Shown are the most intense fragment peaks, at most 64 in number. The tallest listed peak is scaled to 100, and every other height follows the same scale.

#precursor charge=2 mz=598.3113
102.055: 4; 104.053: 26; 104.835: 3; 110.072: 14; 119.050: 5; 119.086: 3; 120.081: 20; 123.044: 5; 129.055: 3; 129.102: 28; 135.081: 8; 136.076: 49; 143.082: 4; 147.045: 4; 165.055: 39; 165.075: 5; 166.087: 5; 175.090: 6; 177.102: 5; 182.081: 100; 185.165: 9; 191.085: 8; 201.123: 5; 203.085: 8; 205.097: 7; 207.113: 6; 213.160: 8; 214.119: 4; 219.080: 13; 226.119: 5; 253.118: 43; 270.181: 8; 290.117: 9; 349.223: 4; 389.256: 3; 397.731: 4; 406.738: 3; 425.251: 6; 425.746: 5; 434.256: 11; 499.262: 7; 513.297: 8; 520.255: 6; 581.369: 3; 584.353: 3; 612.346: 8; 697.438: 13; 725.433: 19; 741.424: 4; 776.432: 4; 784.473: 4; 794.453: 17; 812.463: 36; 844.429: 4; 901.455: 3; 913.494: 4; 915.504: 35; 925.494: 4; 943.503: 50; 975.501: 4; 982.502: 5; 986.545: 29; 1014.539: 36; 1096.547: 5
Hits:
1) VNERLISMAY: very high
Molecular formula: C52H86N14O16S
Explained intensity: 68%
Cleavages seen: 8 of 9
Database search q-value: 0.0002
Measured neutral mass: 1194.608 Da
Annotation:
102.055: 4 imm E; 104.053: 26 imm M; 104.835: 3 n/a; 110.072: 14 n/a; 119.050: 5 n/a; 119.086: 3 n/a; 120.081: 20 n/a; 123.044: 5 n/a; 129.055: 3 n/a; 129.102: 28 n/a; 135.081: 8 n/a; 136.076: 49 imm Y; 143.082: 4 n/a; 147.045: 4 n/a; 165.055: 39 n/a; 165.075: 5 n/a; 166.087: 5 n/a; 175.090: 6 internal MA-CO; 177.102: 5 n/a; 182.081: 100 y1; 185.165: 9 n/a; 191.085: 8 internal SM-CO; 201.123: 5 internal IS; 203.085: 8 internal MA; 205.097: 7 n/a; 207.113: 6 n/a; 213.160: 8 n/a; 214.119: 4 b2; 219.080: 13 internal SM; 226.119: 5 n/a; 253.118: 43 y2; 270.181: 8 n/a; 290.117: 9 internal SMA; 349.223: 4 n/a; 389.256: 3 n/a; 397.731: 4 b7-H2O^2; 406.738: 3 b7^2; 425.251: 6 n/a; 425.746: 5 n/a; 434.256: 11 n/a; 499.262: 7 b4; 513.297: 8 n/a; 520.255: 6 n/a; 581.369: 3 n/a; 584.353: 3 a5; 612.346: 8 b5; 697.438: 13 a6; 725.433: 19 b6; 741.424: 4 n/a; 776.432: 4 n/a; 784.473: 4 a7; 794.453: 17 b7-H2O; 812.463: 36 b7; 844.429: 4 n/a; 901.455: 3 n/a; 913.494: 4 n/a; 915.504: 35 a8; 925.494: 4 b8-H2O; 943.503: 50 b8; 975.501: 4 n/a; 982.502: 5 y8; 986.545: 29 a9; 1014.539: 36 b9; 1096.547: 5 y9

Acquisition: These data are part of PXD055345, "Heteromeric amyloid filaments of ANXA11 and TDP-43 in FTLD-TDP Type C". Origin (species): Homo sapiens. Recorded for this sample: material: prefrontal cortex, sarkosyl-insoluble filament extract; clinical group: FTLD-TDP type C; extract: sarkosyl-insoluble, chymotrypsin digest; fraction: 3. For digestion, chymotrypsin was used. Peptides were fragmented with HCD and the spectra were recorded on Q Exactive Plus.